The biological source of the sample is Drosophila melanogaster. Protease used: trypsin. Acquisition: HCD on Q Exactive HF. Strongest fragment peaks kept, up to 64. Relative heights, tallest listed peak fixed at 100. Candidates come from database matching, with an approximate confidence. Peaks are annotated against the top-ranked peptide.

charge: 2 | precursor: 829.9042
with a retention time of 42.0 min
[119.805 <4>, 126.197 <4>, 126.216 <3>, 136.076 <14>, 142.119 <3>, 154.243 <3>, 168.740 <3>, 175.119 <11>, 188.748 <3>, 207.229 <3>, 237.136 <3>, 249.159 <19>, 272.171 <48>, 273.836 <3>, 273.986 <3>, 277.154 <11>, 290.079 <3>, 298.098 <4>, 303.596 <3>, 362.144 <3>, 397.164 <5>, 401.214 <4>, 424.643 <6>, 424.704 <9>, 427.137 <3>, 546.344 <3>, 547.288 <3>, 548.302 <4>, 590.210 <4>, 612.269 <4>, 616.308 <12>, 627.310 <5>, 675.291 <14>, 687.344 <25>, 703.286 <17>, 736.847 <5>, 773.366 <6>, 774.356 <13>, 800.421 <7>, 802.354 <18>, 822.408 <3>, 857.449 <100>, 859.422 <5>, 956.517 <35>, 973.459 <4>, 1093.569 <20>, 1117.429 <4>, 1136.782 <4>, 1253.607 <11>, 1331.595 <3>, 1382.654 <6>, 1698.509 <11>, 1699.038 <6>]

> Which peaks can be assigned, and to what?
y1+: 175.119
y2+: 272.171
y3+: 401.214
y5+: 616.308
y6+: 687.344
y7+: 800.421
y8+: 857.449
y9+: 956.517
y10+: 1093.569
y10++: 547.288
y11+: 1253.607
y11++: 627.310
y12+: 1382.654
y13++: 773.366
b2+: 277.154
b5+: 703.286
b6+: 802.354
a2+: 249.159
a5+: 675.291
a6+: 774.356
HV internal: 237.136
EC(cam) internal: 290.079
C(cam)H internal: 298.098
C(cam)HV internal: 397.164
EC(cam)H internal: 427.137
immonium Y: 136.076

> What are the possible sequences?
{"IYEC(cam)HVGIASQEPR": "99%"}